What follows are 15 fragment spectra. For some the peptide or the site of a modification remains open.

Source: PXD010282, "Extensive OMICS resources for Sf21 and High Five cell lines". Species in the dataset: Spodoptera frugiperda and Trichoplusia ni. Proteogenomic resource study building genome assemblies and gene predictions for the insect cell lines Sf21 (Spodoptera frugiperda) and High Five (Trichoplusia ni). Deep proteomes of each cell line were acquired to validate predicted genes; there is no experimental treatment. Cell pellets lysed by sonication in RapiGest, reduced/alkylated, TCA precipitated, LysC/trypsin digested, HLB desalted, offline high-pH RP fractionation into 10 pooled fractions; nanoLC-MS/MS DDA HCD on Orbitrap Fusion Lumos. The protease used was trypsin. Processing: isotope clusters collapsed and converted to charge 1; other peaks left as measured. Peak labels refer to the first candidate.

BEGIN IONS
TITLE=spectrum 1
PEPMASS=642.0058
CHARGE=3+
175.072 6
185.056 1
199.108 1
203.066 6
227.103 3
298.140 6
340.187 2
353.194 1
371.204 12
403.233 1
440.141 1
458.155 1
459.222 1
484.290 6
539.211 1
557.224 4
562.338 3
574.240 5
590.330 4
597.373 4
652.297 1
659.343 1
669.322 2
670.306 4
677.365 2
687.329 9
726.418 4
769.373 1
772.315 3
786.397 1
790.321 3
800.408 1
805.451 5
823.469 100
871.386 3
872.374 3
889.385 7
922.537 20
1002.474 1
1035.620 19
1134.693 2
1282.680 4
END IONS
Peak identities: 371.204 -> y3 +HSK, 484.290 -> y4 +I, 597.373 -> y5 +I, 726.418 -> y6 +E, 823.469 -> y7 +P, 922.537 -> y8 +V, 1035.620 -> y9 +L, 1134.693 -> y10 +V, 203.066 -> b2 +DS, 790.321 -> b8, 889.385 -> b9 +V, 1002.474 -> b10 +L, 353.194 -> y3-H2O, 805.451 -> y7-H2O, 403.233 -> y7-H2O^2, 185.056 -> b2-H2O, 298.140 -> b3-H2O, 772.315 -> b8-H2O, 871.386 -> b9-H2O, 175.072 -> a2, 199.108 -> PE-CO internal, 227.103 -> PE internal, 340.187 -> PEI internal, 590.330 -> PEIIH internal, 677.365 -> PEIIHS internal
Best hit: DSLN[+0.9840]GTSNVLVPEIIHSK (confidence 80%); or DSLNGTSN[+0.9840]VLVPEIIHSK (confidence 15%)
Positional isomers that this scan does not fully resolve.
Species: Trichoplusia ni

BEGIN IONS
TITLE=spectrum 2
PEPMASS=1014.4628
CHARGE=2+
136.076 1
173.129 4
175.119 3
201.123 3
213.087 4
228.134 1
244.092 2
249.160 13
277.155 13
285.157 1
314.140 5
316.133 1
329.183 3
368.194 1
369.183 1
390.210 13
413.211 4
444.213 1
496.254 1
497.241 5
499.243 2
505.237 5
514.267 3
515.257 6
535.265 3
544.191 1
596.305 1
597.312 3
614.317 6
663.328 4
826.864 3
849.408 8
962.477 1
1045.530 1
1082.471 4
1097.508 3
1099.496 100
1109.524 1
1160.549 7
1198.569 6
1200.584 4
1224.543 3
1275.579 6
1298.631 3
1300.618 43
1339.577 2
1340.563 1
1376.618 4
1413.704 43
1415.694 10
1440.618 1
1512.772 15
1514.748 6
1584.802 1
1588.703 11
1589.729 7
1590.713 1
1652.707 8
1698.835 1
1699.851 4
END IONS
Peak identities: 175.119 -> y1 +R, 535.265 -> y4 +TQM, 663.328 -> y5 +Q, 849.408 -> y6 +W, 962.477 -> y7 +I, 1109.524 -> y8 +M[+15.9949], 1224.543 -> y9 +D, 1339.577 -> y10 +N[+0.9840], 1440.618 -> y11 +T, 1652.707 -> y13 +PD, 826.864 -> y13^2, 277.155 -> b2 +YL, 1045.530 -> y8-CH4SO, 1160.549 -> y9-CH4SO, 1275.579 -> y10-CH4SO, 1376.618 -> y11-CH4SO, 1588.703 -> y13-CH4SO, 249.160 -> a2, 136.076 -> Y immonium
Best hit: YLVPDTN[+0.9840]DM[+15.9949]IWQTQMR (confidence 90%)
Error: -0.9 ppm | Explained intensity: 22% | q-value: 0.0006

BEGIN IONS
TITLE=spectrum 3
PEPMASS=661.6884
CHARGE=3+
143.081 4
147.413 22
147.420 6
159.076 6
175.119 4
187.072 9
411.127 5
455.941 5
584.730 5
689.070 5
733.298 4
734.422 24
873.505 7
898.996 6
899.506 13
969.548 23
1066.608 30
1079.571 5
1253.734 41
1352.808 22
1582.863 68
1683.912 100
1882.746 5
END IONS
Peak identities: 175.119 -> y1 +R, 1253.734 -> y11, 1352.808 -> y12 +V, 734.422 -> y13^2 +D, 1582.863 -> y14 +N[+0.9840], 1683.912 -> y15 +T, 898.996 -> y16^2 +L, 187.072 -> b2 +GE, 159.076 -> a2
Best hit: GELTN[+0.9840]DVSSLLQVRPPTR (confidence 85%)
Error: +0.1 ppm | Explained intensity: 67% | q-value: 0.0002 | Species: Trichoplusia ni

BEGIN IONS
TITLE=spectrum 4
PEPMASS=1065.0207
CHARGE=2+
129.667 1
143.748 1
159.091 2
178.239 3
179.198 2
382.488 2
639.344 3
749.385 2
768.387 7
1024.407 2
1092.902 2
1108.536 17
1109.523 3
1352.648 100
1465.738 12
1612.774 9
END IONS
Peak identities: nothing assigned
Best hit: no reliable match

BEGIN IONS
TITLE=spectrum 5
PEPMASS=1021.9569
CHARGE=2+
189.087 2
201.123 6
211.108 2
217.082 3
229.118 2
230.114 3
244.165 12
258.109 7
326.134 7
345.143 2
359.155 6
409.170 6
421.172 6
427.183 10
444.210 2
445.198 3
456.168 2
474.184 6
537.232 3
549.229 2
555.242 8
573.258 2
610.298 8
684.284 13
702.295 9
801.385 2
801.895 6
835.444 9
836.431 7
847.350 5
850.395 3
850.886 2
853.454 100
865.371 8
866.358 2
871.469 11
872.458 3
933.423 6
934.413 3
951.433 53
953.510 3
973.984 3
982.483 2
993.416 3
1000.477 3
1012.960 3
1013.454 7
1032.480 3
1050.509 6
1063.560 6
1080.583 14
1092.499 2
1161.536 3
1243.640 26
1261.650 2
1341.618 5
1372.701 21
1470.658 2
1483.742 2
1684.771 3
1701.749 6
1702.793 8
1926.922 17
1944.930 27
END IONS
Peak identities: 244.165 -> y2 +PK, 951.433 -> y8, 1050.509 -> y9 +V, 1341.618 -> y11 +YQ, 1470.658 -> y12 +E, 850.395 -> y14^2 +TQ, 229.118 -> b2 +EV, 445.198 -> b4 +DT, 573.258 -> b5 +Q, 702.295 -> b6 +E, 865.371 -> b7 +Y, 993.416 -> b8 +Q, 1092.499 -> b9 +V, 853.454 -> y8-H3PO4, 933.423 -> y8-H2O, 934.413 -> y8-NH3, 1032.480 -> y9-H2O, 1080.583 -> y10-H3PO4, 1161.536 -> y10-NH3, 1243.640 -> y11-H3PO4, 1372.701 -> y12-H3PO4, 801.385 -> y14-H3PO4^2, 211.108 -> b2-H2O, 326.134 -> b3-H2O, 427.183 -> b4-H2O, 555.242 -> b5-H2O, 684.284 -> b6-H2O, 847.350 -> b7-H2O, 1701.749 -> b15-H3PO4, 201.123 -> a2, 1012.960 -> p-H2O^2, 1013.454 -> p-NH3^2, 189.087 -> DT-CO internal, 217.082 -> DT internal, 230.114 -> TQ internal, 258.109 -> QE internal, 345.143 -> DTQ internal, 359.155 -> TQE internal, 421.172 -> QEY internal, 444.210 -> VDTQ internal, 474.184 -> DTQE internal, 549.229 -> QEYQ internal
Best hit: EVDTQEYQVPTGRES[+79.9663]PK (confidence 90%); or EVDTQEYQVPT[+79.9663]GRESPK (confidence 5%)
Positional isomers that this scan does not fully resolve.
Error: -0.1 ppm | Explained intensity: 75% | Species: Trichoplusia ni

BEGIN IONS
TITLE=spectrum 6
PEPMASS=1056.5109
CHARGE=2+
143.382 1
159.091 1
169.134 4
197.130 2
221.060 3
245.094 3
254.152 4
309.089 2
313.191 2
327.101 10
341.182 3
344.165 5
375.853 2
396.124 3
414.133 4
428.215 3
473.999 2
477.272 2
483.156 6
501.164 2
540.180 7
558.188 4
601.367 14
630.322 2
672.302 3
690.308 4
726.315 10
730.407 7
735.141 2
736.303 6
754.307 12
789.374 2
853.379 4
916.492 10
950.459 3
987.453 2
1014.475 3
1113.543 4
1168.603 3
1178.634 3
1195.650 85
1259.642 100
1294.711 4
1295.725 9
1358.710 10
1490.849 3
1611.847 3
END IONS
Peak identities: 601.367 -> y6, 730.407 -> y7 +E, 916.492 -> y8 +W, 1259.642 -> y11 +PM[+15.9949]V, 630.322 -> y11^2, 1358.710 -> y12 +V, 1611.847 -> y15 +GPV, 327.101 -> b2 +YM[+31.9898], 414.133 -> b3 +S, 501.164 -> b4 +S, 558.188 -> b5 +G, 754.307 -> b7 +PV, 853.379 -> b8 +V, 1195.650 -> y11-CH4SO, 1294.711 -> y12-CH4SO, 309.089 -> b2-H2O, 396.124 -> b3-H2O, 483.156 -> b4-H2O, 540.180 -> b5-H2O, 736.303 -> b7-H2O, 726.315 -> a7, 169.134 -> PV-CO internal, 197.130 -> PV internal, 245.094 -> PM[+15.9949] internal, 254.152 -> GPV internal, 341.182 -> SGPV internal, 344.165 -> VPM[+15.9949] internal, 159.091 -> W immonium
Best hit: YM[+31.9898]SSGPVVPM[+15.9949]VWEGLNAVK (confidence 85%)
Error: +0.2 ppm | Explained intensity: 86% | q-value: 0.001

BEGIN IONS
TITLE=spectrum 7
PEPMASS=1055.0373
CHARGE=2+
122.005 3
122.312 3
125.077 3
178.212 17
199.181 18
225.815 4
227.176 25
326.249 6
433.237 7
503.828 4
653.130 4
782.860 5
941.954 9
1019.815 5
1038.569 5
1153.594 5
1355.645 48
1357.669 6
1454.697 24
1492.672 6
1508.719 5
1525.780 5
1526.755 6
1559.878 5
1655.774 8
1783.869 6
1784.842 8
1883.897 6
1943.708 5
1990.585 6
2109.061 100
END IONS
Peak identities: 433.237 -> y4, 1153.594 -> y11, 1355.645 -> y13 +SD, 1454.697 -> y14 +V, 941.954 -> y18^2, 227.176 -> b2 +LI, 326.249 -> b3 +V, 1508.719 -> y15-NH3, 199.181 -> a2, 2109.061 -> p
Best hit: LIVEEAVSDDNSVVALSQAK, carrying a sodium ion in place of a proton (+21.982 Da) at an undetermined site (confidence 40%)

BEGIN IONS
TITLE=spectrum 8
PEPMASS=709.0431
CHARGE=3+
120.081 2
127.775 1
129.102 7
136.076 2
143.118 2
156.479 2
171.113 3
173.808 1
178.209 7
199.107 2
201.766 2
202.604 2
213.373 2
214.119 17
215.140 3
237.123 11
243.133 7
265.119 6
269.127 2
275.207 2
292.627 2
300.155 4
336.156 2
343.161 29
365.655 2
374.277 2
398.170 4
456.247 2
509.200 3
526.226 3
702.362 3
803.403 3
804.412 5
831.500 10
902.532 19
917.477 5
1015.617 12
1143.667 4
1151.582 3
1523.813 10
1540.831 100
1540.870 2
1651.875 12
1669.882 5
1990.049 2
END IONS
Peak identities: 275.207 -> y2 +KK, 374.277 -> y3 +V, 831.500 -> y8, 902.532 -> y9 +A, 1015.617 -> y10 +L, 1143.667 -> y11 +Q, 1540.831 -> y15, 1669.882 -> y16 +E, 214.119 -> b2 +[+43.0058]-GL, 343.161 -> b3 +E, 456.247 -> b4 +L, 129.102 -> y1-H2O, 1523.813 -> y15-NH3, 1651.875 -> y16-H2O, 143.118 -> GL-CO internal, 171.113 -> GL internal, 215.140 -> LE-CO internal, 243.133 -> LE internal, 269.127 -> PGN internal, 300.155 -> AEV internal, 398.170 -> EPGN internal, 526.226 -> PGNEQ internal
Best hit: [+43.0058]-GLELEPGNEQLASGLAEVKK (confidence 85%)
Error: +0.6 ppm | Explained intensity: 78% | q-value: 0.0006 | Species: Trichoplusia ni

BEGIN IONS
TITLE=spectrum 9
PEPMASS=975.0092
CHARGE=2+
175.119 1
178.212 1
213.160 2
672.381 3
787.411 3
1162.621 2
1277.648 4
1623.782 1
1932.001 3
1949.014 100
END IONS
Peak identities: 175.119 -> y1 +R, 672.381 -> y6, 787.411 -> y7 +D, 1623.782 -> y15, 213.160 -> b2 +VL, 1162.621 -> b11, 1277.648 -> b12 +D, 1949.014 -> p
Best hit: VLLPTVLSMADDNVANVR with a sodium ion in place of a proton (+21.982 Da) (unlocalised) (confidence 40%)

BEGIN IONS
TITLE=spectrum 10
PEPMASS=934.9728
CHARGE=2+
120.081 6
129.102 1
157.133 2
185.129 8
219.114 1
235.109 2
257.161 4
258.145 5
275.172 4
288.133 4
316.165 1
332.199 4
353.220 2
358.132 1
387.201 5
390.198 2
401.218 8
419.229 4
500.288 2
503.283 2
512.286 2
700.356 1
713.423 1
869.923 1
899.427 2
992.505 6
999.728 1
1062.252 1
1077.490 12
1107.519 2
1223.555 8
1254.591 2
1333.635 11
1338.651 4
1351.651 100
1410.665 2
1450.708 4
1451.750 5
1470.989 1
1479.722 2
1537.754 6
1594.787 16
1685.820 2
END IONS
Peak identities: 275.172 -> y2 +QK, 390.198 -> y3 +D, 503.283 -> y4 +I, 713.423 -> y6 +PI, 992.505 -> y8 +E[+21.9819]Q, 1107.519 -> y9 +D, 1254.591 -> y10 +F, 1351.651 -> y11 +P, 1450.708 -> y12 +V, 1537.754 -> y13 +S, 185.129 -> b2 +IA, 332.199 -> b3 +F, 419.229 -> b4 +S, 1594.787 -> b14, 129.102 -> y1-H2O, 257.161 -> y2-H2O, 258.145 -> y2-NH3, 1333.635 -> y11-H2O, 869.923 -> y15-NH3^2, 401.218 -> b4-H2O, 500.288 -> b5-H2O, 157.133 -> a2, 219.114 -> AF internal, 235.109 -> FS internal, 120.081 -> F immonium
Best hit: IAFSVPFDEQPIIDQK, carrying a sodium ion in place of a proton (+21.982 Da) at an undetermined site (confidence 90%)
Species: Trichoplusia ni

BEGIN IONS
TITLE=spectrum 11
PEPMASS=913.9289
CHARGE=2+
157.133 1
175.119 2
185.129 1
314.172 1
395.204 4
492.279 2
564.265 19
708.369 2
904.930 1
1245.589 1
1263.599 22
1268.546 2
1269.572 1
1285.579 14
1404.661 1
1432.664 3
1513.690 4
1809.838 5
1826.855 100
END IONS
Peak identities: 175.119 -> y1 +R, 395.204 -> y3 +GY, 708.369 -> y6 +ALE, 1263.599 -> y11, 1513.690 -> y13 +LD[+21.9819], 185.129 -> b2 +AL, 314.172 -> b3 +E, 564.265 -> b5 +LD[+21.9819], 1432.664 -> b13, 1245.589 -> y11-H2O, 157.133 -> a2, 1404.661 -> a13, 904.930 -> p-H2O^2, 1826.855 -> p
Best hit: ALELDPSNQEALEGYR + a sodium ion in place of a proton (+21.982 Da) (site open) (confidence 40%)

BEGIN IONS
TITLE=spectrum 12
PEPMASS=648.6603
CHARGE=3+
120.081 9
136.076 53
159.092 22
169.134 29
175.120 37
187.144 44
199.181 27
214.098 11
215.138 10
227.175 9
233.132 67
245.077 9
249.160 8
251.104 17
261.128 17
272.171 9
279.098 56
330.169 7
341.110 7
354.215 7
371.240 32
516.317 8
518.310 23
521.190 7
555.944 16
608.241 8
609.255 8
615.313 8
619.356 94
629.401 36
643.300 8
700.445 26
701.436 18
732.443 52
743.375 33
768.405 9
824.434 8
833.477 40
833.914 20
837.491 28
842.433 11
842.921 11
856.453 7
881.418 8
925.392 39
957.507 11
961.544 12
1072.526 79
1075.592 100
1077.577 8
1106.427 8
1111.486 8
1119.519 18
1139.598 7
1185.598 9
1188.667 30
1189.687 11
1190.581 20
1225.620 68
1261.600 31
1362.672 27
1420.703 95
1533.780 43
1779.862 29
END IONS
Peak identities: 175.120 -> y1 +R, 371.240 -> y3 +PV, 518.310 -> y4 +F, 619.356 -> y5 +T, 732.443 -> y6 +I, 833.477 -> y7 +T, 961.544 -> y8 +Q, 1075.592 -> y9 +N, 1188.667 -> y10 +I, 842.433 -> y14^2, 261.128 -> b2 +M[+15.9949]I, 1111.486 -> b9, 354.215 -> y3-NH3, 833.914 -> y14-NH3^2, 1362.672 -> b12-CH4SO, 233.132 -> a2, 120.081 -> F immonium
Best hit: M[+15.9949]INEN[+0.9840]HINQTITFPVR (confidence 45%); or M[+15.9949]IN[+0.9840]ENHINQTITFPVR (confidence 45%)
Species: Trichoplusia ni

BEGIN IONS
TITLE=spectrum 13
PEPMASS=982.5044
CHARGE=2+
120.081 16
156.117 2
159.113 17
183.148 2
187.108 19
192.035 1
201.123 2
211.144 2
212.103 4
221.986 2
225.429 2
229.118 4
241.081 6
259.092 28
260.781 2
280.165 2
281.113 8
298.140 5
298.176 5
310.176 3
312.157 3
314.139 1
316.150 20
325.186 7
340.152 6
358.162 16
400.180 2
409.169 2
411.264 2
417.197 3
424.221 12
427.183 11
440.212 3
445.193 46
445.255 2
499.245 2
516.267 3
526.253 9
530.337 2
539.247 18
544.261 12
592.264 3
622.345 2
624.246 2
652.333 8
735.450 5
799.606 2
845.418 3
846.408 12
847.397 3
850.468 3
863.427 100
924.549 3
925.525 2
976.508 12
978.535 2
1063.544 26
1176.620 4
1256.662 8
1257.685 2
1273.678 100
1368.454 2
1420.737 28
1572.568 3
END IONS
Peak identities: 310.176 -> y2 +YK, 424.221 -> y3 +N, 539.247 -> y4 +N[+0.9840], 652.333 -> y5 +L, 863.427 -> y7 +PN, 976.508 -> y8 +L, 1063.544 -> y9 +S, 1176.620 -> y10 +L, 1273.678 -> y11 +P, 1420.737 -> y12 +F, 187.108 -> b2 +SV, 316.150 -> b3 +E, 445.193 -> b4 +E, 544.261 -> b5 +V, 846.408 -> y7-NH3, 1256.662 -> y11-NH3, 298.140 -> b3-H2O, 427.183 -> b4-H2O, 526.253 -> b5-H2O, 159.113 -> a2, 417.197 -> a4, 516.267 -> a5, 183.148 -> PL-CO internal, 201.123 -> LS internal, 211.144 -> PL internal, 212.103 -> PN internal, 229.118 -> VE internal, 241.081 -> EE-H2O internal, 259.092 -> EE internal, 280.165 -> PLS-H2O internal, 298.176 -> PLS internal, 325.186 -> LPN internal, 340.152 -> VEE-H2O internal, 358.162 -> VEE internal, 440.212 -> PNLN[+0.9840] internal, 120.081 -> F immonium
Best hit: SVEEVFPLSLPNLN[+0.9840]NYK (confidence 98%)
Error: +0.2 ppm | Explained intensity: 89% | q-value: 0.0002 | Species: Trichoplusia ni

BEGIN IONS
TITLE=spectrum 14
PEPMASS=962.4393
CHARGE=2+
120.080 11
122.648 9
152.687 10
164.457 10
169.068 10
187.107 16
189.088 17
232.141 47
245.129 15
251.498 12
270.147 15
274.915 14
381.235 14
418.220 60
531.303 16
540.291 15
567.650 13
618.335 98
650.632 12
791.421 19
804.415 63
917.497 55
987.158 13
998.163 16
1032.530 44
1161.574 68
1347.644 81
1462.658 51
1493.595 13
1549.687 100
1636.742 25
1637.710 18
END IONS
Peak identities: 232.141 -> y2 +GR, 418.220 -> y3 +W, 531.303 -> y4 +L, 618.335 -> y5 +S, 804.415 -> y6 +W, 917.497 -> y7 +L, 1032.530 -> y8 +D, 1161.574 -> y9 +E, 1347.644 -> y11 +GE, 1462.658 -> y12 +N[+0.9840], 1549.687 -> y13 +S, 1636.742 -> y14 +S, 187.107 -> b2 +VS, 270.147 -> b3-H2O, 189.088 -> ST internal
Best hit: VSTSSN[+0.9840]GEEDLWSLWGR (confidence 99%)
Error: -0.3 ppm | Explained intensity: 77% | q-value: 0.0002 | Species: Trichoplusia ni

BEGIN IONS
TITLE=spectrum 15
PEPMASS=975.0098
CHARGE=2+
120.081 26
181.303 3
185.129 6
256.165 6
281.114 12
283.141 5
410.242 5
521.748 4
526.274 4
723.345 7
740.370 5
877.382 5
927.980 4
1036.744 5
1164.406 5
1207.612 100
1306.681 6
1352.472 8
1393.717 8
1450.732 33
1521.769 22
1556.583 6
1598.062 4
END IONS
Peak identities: 740.370 -> y5, 1207.612 -> y10, 1306.681 -> y11 +V, 1393.717 -> y12 +S, 1450.732 -> y13 +G, 1521.769 -> y14 +A, 185.129 -> b2 +AL, 256.165 -> b3 +A, 723.345 -> y5-NH3, 410.242 -> b5-H2O, 120.081 -> F immonium
Best hit: ALAATAGSVPAALDW[+31.9898]IFSR (confidence 35%)